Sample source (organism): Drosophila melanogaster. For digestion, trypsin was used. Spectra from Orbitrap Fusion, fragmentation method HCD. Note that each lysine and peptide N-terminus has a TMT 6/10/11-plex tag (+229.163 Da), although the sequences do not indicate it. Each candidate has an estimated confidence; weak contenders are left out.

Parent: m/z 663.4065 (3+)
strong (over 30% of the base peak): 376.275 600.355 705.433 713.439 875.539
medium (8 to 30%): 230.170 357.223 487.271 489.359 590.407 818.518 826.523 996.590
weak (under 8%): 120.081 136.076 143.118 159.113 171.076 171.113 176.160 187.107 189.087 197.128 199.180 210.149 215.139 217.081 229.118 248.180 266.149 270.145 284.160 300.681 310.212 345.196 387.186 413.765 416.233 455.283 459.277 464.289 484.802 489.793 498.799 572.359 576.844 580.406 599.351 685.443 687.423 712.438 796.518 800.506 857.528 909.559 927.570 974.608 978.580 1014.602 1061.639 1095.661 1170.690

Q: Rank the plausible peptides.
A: DAALLLTSVGLDTLK [confident, 99%]

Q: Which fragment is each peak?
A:
mz,ion
376.275,y1
489.359,y2
590.407,y3
705.433,y4
818.518,y5
875.539,y6
974.608,y7
1061.639,y8
345.196,b1
416.233,b2
487.271,b3
600.355,b4
713.439,b5
826.523,b6
927.570,b7
1014.602,b8
1170.690,b10
687.423,y4-H2O
800.506,y5-H2O
857.528,y6-H2O
909.559,b7-H2O
996.590,b8-H2O
1095.661,b9-H2O
459.277,a3
572.359,a4
685.443,a5
143.118,internal GL-CO
159.113,internal SV-CO
171.076,internal TS-H2O
171.113,internal GL
187.107,internal SV
189.087,internal TS
197.128,internal LT-H2O
215.139,internal LT
217.081,internal DT
229.118,internal LD
387.186,internal GLDT
230.170,whole tag

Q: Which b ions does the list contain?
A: b1, b2, b3, b4, b5, b6, b7, b8 and b10.

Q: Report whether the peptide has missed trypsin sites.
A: No.

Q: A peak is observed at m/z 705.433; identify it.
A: The peak at m/z 705.433 is y4: the last 4 residues (DTLK), charge 1+.